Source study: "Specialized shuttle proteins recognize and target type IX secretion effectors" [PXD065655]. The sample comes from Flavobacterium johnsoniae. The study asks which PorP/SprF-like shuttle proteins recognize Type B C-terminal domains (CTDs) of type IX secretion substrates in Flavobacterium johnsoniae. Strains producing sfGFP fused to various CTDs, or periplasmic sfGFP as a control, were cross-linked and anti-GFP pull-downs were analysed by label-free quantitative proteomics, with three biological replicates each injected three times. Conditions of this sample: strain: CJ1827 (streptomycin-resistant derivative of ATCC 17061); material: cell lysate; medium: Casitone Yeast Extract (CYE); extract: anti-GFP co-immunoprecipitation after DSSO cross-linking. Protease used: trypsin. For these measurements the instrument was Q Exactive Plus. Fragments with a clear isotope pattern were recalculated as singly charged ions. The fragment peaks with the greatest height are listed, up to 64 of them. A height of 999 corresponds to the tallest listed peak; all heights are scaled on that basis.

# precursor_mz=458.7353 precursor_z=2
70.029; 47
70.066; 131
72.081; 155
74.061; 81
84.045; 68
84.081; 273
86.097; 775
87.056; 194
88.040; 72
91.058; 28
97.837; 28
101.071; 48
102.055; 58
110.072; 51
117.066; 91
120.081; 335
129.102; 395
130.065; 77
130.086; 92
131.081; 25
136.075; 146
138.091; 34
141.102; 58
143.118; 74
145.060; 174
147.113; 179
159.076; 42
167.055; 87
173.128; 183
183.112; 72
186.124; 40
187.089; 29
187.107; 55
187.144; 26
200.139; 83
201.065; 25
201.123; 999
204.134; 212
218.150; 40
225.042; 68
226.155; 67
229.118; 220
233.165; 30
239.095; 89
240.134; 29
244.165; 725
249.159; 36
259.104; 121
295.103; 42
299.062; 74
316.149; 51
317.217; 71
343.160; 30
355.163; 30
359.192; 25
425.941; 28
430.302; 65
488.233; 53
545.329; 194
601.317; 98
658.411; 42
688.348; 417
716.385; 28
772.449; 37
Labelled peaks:
147.113 y1 +K
244.165 y2 +P
359.192 y3 +D
488.233 y4 +E
601.317 y5 +L
688.348 y6 +S
229.118 b2 +DL
316.149 b3 +S
129.102 y1-H2O
130.086 y1-NH3
226.155 y2-H2O
88.040 a1
201.123 a2
70.066 immonium P
84.045 immonium E-H2O
84.081 immonium K-NH3
86.097 immonium L/I
102.055 immonium E
Proposed peptides:
* DLSLEDPK, high, 99%
Modifications: none | Formula: C39H65N9O16 | Bond coverage: 6 of 7 | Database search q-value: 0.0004 | Species: Flavobacterium johnsoniae | Order not fixed by the main ion series: D1-L2